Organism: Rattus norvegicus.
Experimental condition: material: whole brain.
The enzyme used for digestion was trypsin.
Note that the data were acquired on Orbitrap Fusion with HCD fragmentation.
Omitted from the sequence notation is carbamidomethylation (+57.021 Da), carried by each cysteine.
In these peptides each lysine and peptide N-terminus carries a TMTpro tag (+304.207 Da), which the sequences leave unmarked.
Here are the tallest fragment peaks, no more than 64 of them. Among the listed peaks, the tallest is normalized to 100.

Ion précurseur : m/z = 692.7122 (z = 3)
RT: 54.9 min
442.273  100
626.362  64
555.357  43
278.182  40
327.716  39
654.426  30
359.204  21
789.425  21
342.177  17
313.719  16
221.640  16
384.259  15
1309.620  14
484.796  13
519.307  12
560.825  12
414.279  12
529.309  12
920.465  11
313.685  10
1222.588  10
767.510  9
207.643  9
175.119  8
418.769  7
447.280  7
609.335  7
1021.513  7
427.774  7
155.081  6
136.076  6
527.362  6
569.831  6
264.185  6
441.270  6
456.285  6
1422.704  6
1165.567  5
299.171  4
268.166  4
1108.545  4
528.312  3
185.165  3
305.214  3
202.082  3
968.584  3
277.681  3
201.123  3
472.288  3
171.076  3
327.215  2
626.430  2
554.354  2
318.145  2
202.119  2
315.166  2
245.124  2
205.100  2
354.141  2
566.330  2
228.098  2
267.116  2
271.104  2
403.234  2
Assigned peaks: y1 = 175.119 | y3 = 359.204 | y4 = 472.288 | y5 = 529.309 | y6 = 626.362 | y6^2 = 313.685 | y7 = 789.425 | y8 = 920.465 | y9 = 1021.513 | y10 = 1108.545 | y11 = 1165.567 | y12 = 1222.588 | y13 = 1309.620 | y14 = 1422.704 | b1 = 442.273 | b1^2 = 221.640 | b2 = 555.357 | b2^2 = 278.182 | b3 = 654.426 | b3^2 = 327.716 | b4 = 767.510 | b4^2 = 384.259 | b5^2 = 427.774 | b6^2 = 456.285 | b7 = 968.584 | b7^2 = 484.796 | b8^2 = 528.312 | y2-NH3 = 245.124 | y3-NH3 = 342.177 | y6-NH3 = 609.335 | b5-H2O^2 = 418.769 | b6-H2O^2 = 447.280 | b8-H2O^2 = 519.307 | b9-H2O^2 = 569.831 | a1 = 414.279 | a2 = 527.362 | a3 = 626.430 | internal PG = 155.081 | internal LS = 201.123 | internal SGG = 202.082 | internal PGL = 268.166 | internal LSGG = 315.166 | internal YPG = 318.145 | imm(Y) = 136.076 | tag ion = 305.214
Leading candidate: HIVLSGGSTMYPGLPSR
Confidence: 0.99
Modifications: only the fixed ones | Theoretical neutral mass: 2075.1158 Da | Precursor mass error: -0.5 ppm | Matched intensity: 88% | Bond coverage: 15 of 16 | Protein match: Actin-related protein 2 (Actr2, Q5M7U6) | Position in protein: 300-316 | Measured neutral mass: 2075.115 Da | Order not shown by the fragments: P15-S16